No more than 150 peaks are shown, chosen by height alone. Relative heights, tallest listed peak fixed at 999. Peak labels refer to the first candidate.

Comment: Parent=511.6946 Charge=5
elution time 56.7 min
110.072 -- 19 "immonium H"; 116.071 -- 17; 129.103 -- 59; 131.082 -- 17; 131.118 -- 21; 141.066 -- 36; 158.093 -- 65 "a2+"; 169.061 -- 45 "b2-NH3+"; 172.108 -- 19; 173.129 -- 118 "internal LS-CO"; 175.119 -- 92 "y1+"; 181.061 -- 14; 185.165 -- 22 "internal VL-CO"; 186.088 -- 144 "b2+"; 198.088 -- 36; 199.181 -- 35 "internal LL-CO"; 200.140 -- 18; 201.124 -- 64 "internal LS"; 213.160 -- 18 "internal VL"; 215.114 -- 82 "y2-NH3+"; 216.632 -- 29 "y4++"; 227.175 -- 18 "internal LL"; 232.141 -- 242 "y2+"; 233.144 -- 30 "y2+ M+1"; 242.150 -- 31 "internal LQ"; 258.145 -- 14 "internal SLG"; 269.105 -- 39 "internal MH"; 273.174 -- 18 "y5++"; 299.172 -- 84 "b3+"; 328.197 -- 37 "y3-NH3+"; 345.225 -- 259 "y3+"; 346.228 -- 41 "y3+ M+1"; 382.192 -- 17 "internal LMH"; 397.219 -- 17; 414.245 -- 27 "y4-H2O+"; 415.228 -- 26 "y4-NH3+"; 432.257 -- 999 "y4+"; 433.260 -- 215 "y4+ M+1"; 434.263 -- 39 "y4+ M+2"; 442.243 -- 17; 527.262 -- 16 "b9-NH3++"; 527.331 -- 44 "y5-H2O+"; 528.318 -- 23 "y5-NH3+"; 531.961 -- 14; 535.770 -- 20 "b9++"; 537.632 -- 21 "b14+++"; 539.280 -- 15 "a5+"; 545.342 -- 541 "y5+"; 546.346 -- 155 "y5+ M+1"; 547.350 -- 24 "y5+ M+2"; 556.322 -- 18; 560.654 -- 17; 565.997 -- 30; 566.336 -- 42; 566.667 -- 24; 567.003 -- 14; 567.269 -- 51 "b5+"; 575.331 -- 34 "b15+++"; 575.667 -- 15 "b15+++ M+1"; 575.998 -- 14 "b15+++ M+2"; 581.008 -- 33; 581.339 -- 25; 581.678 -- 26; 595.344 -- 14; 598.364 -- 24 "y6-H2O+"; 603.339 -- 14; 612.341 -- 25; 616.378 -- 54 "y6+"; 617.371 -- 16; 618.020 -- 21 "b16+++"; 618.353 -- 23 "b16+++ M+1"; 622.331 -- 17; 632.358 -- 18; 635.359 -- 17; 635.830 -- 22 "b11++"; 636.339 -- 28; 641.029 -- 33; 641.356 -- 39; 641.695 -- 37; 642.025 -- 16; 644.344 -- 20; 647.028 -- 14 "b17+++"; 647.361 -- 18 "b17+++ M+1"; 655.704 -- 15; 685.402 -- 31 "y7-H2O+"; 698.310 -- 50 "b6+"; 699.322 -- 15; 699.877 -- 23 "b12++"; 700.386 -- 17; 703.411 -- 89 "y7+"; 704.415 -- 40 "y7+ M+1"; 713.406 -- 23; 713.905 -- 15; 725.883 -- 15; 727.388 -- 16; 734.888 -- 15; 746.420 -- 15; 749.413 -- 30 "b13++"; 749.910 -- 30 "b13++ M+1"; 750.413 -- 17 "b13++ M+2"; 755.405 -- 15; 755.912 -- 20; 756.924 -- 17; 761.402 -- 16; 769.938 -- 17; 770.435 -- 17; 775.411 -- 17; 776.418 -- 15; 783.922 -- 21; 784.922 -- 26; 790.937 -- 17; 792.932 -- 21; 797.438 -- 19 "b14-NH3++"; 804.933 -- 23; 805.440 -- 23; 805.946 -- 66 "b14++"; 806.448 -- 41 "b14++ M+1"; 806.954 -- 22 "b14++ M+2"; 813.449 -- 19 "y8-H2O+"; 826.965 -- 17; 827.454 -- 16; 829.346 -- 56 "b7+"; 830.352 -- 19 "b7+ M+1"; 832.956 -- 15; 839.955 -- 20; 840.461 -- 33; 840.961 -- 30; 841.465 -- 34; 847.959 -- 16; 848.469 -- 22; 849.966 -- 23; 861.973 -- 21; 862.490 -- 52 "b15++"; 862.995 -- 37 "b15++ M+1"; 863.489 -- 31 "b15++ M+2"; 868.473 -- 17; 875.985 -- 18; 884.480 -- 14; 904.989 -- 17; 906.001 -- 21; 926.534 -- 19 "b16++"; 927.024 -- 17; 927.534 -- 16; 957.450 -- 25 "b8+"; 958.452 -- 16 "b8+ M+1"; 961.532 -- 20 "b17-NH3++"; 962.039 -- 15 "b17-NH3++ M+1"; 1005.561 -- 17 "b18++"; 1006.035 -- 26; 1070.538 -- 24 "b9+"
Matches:
1. ANLMHMMKLSIKVLLQSALSLGR (0.99)
Theoretical neutral mass: 2553.4321 Da
Explained intensity: 75%
Cleavages seen: 19 of 22
Protein: RUN and FYVE domain-containing protein 1 (RUFY1, Q96T51)
Taxon: Homo sapiens

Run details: Origin (species): Homo sapiens. The proteins were cleaved with trypsin. The method of fragmentation was HCD.